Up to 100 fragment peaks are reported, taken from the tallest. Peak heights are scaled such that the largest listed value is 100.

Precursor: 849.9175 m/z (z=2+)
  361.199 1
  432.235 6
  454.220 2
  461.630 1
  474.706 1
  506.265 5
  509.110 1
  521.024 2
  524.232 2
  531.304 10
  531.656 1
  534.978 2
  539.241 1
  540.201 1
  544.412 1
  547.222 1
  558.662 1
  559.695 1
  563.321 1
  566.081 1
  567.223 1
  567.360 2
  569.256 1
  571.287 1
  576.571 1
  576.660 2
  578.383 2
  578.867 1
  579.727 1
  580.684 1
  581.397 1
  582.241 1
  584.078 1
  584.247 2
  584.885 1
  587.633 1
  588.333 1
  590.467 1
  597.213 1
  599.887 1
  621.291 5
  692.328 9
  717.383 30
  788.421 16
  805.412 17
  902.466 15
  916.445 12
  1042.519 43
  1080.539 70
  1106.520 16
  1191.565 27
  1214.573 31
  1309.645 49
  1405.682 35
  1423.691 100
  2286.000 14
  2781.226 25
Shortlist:
#1 FQNTQFQLADMEVK, probability 99%
Mods: none
Elemental formula: C75H115N19O24S
Bonds covered: 7 of 13
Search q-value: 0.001
Source protein: Butyryl-CoA dehydrogenase (bcd2, Q18AQ1)
Residues: 277-290
Order not shown by the fragments: F1-Q2, T4-Q5, F6-Q7, M11-K14
Fragment ions: 506.265 -> y4, 621.291 -> y5, 692.328 -> y6, 805.412 -> y7, 916.445 -> y8-NH3, 1080.539 -> y9, 1191.565 -> y10-NH3, 1309.645 -> y11, 1405.682 -> y12-H2O, 1423.691 -> y12

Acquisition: Organism of origin: Clostridioides difficile 630. The study compares the proteomes of Peptoclostridium difficile vegetative cells and spores. 15N-labelled vegetative cells are mixed with unlabelled spores for relative quantification of proteins shared or specific to each cell form. Recorded for this sample: strain: 630; method: 15N metabolic labelling; ZIC-HILIC fractionation; nanoLC FT-ICR MS/MS. The protease used was trypsin.